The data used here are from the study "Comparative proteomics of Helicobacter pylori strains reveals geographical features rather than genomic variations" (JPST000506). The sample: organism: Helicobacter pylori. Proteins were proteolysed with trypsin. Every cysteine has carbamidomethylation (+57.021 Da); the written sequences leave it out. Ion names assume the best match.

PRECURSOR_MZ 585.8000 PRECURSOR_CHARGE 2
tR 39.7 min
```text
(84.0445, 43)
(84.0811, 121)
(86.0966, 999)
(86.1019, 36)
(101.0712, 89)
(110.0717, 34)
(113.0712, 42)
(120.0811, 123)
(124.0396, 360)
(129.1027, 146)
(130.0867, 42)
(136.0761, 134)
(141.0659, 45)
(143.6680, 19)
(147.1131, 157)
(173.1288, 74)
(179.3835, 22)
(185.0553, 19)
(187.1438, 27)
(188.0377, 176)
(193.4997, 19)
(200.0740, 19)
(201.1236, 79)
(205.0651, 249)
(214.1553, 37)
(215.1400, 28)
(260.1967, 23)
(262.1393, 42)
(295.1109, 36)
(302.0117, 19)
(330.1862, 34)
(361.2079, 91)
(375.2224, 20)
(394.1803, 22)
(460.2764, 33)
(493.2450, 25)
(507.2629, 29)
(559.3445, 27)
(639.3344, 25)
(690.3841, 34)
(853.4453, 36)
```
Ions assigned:
ion	m/z
immonium K-NH3	84.0811
immonium L/I	86.0966
y_1-H2O	129.1027
y_1-NH3	130.0867
immonium Y	136.0761
b_2-CH4SO	141.0659
y_1	147.1131
b_2	205.0651
y_2	262.1393
int YM	295.1109
int MVV	330.1862
y_3	361.2079
int YMV	394.1803
y_4	460.2764
int YMVV	493.2450
int IYMV	507.2629
y_5	559.3445
y_6	690.3841
y_7	853.4453
Assignment: GM(+15.99)IYMVVVDK
Assignment confidence: 99%
Mods: oxidation on M2; Molecular formula: C52H87N11O15S2; Mass error: +2.6 ppm; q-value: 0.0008; Order not shown by the fragments: G1-M2